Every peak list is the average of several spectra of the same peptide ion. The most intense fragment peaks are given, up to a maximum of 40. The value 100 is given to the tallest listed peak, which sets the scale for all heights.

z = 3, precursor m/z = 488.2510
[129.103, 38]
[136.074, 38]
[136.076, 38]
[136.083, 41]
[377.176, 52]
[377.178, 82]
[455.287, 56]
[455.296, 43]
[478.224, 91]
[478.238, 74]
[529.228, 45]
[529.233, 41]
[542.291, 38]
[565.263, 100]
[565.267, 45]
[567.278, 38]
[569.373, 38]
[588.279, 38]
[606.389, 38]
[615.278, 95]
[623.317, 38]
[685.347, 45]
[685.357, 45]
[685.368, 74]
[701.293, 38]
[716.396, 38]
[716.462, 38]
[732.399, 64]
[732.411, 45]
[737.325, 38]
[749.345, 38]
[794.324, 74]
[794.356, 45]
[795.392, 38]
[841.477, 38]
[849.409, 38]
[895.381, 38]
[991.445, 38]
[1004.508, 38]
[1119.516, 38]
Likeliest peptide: VLLELTGGDSTSDR
Confidence in the match: 0.99
Alternative assignments: none
Modified residues: none
Elemental formula: C60H103N17O25
Calculated mass: 1461.7311 Da
Intensity explained: 28%
Bond coverage: 7 of 13
Labelled peaks:
[129.103, 38] n/a
[136.074, 38] n/a
[136.076, 38] n/a
[136.083, 41] n/a
[377.176, 52] n/a
[377.178, 82] y3
[455.287, 56] b4
[455.296, 43] n/a
[478.224, 91] y4
[478.238, 74] n/a
[529.228, 45] n/a
[529.233, 41] n/a
[542.291, 38] n/a
[565.263, 100] y5
[565.267, 45] n/a
[567.278, 38] n/a
[569.373, 38] n/a
[588.279, 38] n/a
[606.389, 38] n/a
[615.278, 95] n/a
[623.317, 38] n/a
[685.347, 45] n/a
[685.357, 45] n/a
[685.368, 74] n/a
[701.293, 38] n/a
[716.396, 38] n/a
[716.462, 38] n/a
[732.399, 64] n/a
[732.411, 45] n/a
[737.325, 38] y7
[749.345, 38] n/a
[794.324, 74] y8
[794.356, 45] n/a
[795.392, 38] n/a
[841.477, 38] n/a
[849.409, 38] n/a
[895.381, 38] y9
[991.445, 38] y10-NH3
[1004.508, 38] n/a
[1119.516, 38] y11-H2O

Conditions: Biological source: Zea mays. Fragmentation by CID.